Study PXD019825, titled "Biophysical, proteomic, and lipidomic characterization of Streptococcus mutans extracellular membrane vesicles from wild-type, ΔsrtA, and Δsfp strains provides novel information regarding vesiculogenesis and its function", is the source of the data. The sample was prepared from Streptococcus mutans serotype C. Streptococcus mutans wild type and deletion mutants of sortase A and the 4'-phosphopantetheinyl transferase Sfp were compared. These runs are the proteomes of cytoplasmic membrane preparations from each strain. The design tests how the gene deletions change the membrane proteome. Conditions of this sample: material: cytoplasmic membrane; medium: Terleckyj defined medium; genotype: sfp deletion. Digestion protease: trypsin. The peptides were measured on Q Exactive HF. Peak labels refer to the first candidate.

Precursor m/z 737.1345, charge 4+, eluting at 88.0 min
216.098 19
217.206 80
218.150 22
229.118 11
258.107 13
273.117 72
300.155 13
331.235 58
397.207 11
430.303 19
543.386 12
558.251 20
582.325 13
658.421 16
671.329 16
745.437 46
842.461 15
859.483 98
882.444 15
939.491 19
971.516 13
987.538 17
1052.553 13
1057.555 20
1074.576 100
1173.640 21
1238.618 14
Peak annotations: {"internal-SQ": 216.10, "y2": 218.15, "internal-ID": 229.12, "internal-AEG": 258.11, "b3": 273.12, "internal-DAI": 300.16, "y3": 331.24, "internal-PVAE": 397.21, "y4": 430.30, "y5": 543.39, "b6": 558.25, "y6": 658.42, "b7": 671.33, "y7": 745.44, "y8-NH3": 842.46, "y8": 859.48, "y9": 987.54, "y10-NH3": 1057.56, "y10": 1074.58, "y11": 1173.64}
Candidates:
#1 SGQVDAIDLEKPVAEGYVSQNSDLVLAK [probable]
Modified residues: none
Share of listed intensity explained: 79%
Taxon: Streptococcus mutans